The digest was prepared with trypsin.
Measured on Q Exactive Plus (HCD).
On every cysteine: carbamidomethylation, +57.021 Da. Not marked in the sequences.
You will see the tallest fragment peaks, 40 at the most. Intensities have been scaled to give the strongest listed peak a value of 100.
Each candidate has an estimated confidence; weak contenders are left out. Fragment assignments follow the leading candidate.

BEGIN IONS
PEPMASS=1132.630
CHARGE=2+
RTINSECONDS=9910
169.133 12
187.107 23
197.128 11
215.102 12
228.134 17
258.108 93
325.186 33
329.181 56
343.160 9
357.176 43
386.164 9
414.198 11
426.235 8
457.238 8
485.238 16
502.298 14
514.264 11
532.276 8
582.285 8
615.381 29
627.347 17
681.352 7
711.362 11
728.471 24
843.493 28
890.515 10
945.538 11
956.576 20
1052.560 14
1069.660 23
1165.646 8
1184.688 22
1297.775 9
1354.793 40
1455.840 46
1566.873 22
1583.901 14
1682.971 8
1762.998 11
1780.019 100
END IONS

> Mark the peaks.
169.133 int PV-CO, 187.107 int DV-CO, 197.128 int PV, 215.102 int DV, 228.134 int VQ, 258.108 b3, 325.186 int VQP, 329.181 a4, 343.160 int DVQ, 357.176 b4, 414.198 int ADVQ, 426.235 int PVQT, 457.238 a5, 485.238 b5, 502.298 y4, 582.285 b6, 615.381 y5, 681.352 b7, 728.471 y6, 843.493 y7, 890.515 y16 2+, 945.538 y17-H2O 2+, 956.576 y8, 1069.660 y9, 1184.688 y10, 1297.775 y11, 1354.793 y12, 1455.840 y13, 1566.873 y14-NH3, 1583.901 y14, 1682.971 y15, 1762.998 y16-NH3, 1780.019 y16

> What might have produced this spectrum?
1) AADVQPVQTGLDLLDILQQVK (99%)

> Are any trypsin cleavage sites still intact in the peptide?
Zero.

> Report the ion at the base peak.
The identity of the m/z 1780.019 peak is y16: the last 16 residues (PVQTGLDLLDILQQVK), charge 1+.